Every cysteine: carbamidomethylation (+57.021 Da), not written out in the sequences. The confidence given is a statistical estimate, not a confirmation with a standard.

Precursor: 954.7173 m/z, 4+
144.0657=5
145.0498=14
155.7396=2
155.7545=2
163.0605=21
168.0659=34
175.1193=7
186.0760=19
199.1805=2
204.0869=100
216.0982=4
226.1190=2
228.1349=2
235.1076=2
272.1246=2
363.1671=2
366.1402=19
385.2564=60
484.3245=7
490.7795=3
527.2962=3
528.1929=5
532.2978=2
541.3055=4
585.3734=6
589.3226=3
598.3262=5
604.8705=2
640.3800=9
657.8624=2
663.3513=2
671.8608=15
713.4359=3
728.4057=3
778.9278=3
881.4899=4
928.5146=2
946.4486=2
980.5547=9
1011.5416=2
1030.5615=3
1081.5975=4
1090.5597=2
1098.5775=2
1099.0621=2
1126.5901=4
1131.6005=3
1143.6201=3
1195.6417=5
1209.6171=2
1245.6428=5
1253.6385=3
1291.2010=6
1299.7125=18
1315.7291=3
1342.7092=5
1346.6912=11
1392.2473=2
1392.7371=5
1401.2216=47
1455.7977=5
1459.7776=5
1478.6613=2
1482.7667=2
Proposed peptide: no confident match
Observed mass: 3814.840 Da

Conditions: The sample material stems from Arabidopsis thaliana. The sample: strain: Columbia-0; material: germinating seeds; genotype: wild type; extract: total protein, chloroform/methanol precipitation, tryptic digest. Protein digestion was performed with trypsin. Peptides were fragmented with HCD and the spectra were recorded on Q Exactive HF.